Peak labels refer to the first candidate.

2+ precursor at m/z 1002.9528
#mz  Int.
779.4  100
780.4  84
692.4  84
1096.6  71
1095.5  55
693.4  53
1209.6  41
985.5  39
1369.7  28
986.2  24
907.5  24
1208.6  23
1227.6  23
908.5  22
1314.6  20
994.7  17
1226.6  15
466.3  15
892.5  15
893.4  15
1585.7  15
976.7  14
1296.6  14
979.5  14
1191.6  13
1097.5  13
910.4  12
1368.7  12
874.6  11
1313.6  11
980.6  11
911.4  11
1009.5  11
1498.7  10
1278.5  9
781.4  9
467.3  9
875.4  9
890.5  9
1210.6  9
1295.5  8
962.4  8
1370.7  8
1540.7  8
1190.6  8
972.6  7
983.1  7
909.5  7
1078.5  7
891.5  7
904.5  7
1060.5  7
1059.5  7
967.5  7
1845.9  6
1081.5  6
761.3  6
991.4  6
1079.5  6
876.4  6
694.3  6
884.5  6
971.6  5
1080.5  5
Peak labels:
| m/z | ion |
|---|---|
| 466.3 | y4 |
| 692.4 | y6 |
| 761.3 | y7-H2O |
| 779.4 | y7 |
| 874.6 | y15(2+) |
| 890.5 | y8-NH3 |
| 892.5 | b8-H2O |
| 907.5 | y8 |
| 910.4 | b8 |
| 979.5 | b9-H2O |
| 991.4 | y9-NH3 |
| 1078.5 | y10-NH3 |
| 1079.5 | y10-NH3 M+1 |
| 1081.5 | b10-NH3 |
| 1095.5 | y10 |
| 1190.6 | y11-H2O |
| 1191.6 | y11-NH3 |
| 1208.6 | y11 |
| 1209.6 | b11-NH3 |
| 1210.6 | b11-NH3 M+1 |
| 1226.6 | b11 |
| 1295.5 | b12-H2O |
| 1296.6 | b12-NH3 |
| 1313.6 | b12 |
| 1368.7 | y12 |
Potential peptides:
1. LGSYSEC[+57.0215]LSTQSPEGSFR (probable)
Theoretical neutral mass: 2003.8895 Da; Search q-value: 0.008; Precursor neutral mass: 2003.891 Da

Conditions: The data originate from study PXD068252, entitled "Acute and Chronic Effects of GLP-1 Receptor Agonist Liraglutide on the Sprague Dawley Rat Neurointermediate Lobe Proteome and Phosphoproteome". Sample origin: Rattus norvegicus. Sample conditions: material: neurointermediate lobe of pituitary; strain: Sprague Dawley; fraction: 12. Digest: trypsin. Instrument and fragmentation method: Orbitrap Fusion Lumos, CID. The fragment scans are low resolution (about ±0.5 m/z).